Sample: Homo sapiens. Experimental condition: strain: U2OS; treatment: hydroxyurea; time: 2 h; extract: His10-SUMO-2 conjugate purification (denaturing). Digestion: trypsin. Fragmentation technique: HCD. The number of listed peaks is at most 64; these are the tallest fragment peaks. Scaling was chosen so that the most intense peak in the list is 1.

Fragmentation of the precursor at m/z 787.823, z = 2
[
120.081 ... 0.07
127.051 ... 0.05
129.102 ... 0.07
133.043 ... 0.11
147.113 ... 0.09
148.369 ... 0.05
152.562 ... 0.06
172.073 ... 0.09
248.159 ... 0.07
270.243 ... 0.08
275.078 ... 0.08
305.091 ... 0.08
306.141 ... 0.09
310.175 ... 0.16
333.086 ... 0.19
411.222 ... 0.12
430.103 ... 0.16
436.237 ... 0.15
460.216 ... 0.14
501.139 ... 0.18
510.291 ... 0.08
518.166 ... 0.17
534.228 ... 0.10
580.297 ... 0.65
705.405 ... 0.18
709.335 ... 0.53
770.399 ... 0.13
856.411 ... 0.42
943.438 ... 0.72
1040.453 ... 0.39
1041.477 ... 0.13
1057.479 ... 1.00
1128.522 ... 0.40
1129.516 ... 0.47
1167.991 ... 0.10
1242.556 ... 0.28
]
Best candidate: N[Deamidated]GC[Carbamidomethyl]NANSFEGSSTTK
Posterior probability: 99%
Molecular formula: C61H95N19O28S
Calculated mass: 1573.6315 Da
Share of listed intensity explained: 74%
Backbone bonds with an ion: 10 of 14
Source protein: Zinc finger protein 280D (ZNF280D, Q6N043)
Protein positions: 784-798
Protein's organism: Homo sapiens
Precursor neutral mass: 1573.631 Da
Explained peaks: 120.081 immonium F, 129.102 y1-H2O, 133.043 immonium C(cam), 147.113 y1, 248.159 y2, 275.078 int. C[Carbamidomethyl]N, 305.091 a3, 333.086 b3, 430.103 b4-NH3, 436.237 y4, 501.139 b5-NH3, 518.166 b5, 580.297 y6, 709.335 y7, 856.411 y8, 943.438 y9, 1040.453 y10-NH3, 1057.479 y10, 1128.522 y11, 1242.556 y12